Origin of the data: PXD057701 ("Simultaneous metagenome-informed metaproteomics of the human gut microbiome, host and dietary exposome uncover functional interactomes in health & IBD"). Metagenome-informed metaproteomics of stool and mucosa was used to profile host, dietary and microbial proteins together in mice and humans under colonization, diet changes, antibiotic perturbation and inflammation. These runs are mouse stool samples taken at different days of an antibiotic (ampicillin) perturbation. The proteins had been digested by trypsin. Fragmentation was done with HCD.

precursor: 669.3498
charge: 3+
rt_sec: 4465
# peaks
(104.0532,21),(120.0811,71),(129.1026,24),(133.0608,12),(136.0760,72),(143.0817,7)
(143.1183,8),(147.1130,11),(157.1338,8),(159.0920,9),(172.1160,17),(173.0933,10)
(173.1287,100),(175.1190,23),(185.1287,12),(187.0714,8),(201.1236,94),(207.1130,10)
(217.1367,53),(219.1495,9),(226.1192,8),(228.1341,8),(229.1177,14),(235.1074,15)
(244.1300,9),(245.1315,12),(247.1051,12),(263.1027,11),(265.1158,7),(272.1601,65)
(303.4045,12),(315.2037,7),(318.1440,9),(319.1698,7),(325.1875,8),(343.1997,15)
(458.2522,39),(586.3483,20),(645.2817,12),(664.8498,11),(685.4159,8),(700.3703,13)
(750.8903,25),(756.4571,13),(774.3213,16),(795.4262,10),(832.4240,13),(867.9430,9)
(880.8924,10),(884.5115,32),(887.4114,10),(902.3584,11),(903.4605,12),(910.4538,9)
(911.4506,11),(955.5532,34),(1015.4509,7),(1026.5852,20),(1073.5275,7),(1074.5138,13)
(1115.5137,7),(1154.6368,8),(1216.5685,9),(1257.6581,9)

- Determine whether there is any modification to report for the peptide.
  Negative.

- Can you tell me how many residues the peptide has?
  It has 20 residues.

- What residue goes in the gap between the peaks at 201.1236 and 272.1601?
  The distance between the peaks is 71.0365, which fits the residue mass of alanine (A), 71.0371.

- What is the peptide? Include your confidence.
  1. SLAAYTAACQAAGAAVKPWR (99%)

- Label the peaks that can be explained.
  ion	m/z
imm. Y	136.08
AA internal	143.08
LA-CO internal	157.13
imm. W	159.09
TA internal	173.09
a2	173.13
y1	175.12
LA internal	185.13
b2	201.12
AY-CO internal	207.11
TAA-H2O internal	226.12
AY internal	235.11
TAA internal	244.13
b3	272.16
a4	315.20
b4-H2O	325.19
b4	343.20
y3	458.25
y4	586.35
y13++	664.85
y5	685.42
y14++	700.37
y15++	750.89
y6	756.46
y16++	832.42
y17++	867.94
y8	884.51
y18++	903.46
y9	955.55
y10	1026.59
y11	1154.64
y12	1257.66

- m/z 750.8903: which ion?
  m/z 750.8903 corresponds to y15++, i.e. the last 15 residues (TAACQAAGAAVKPWR), charge 2+.

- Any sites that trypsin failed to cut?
  The peptide contains none.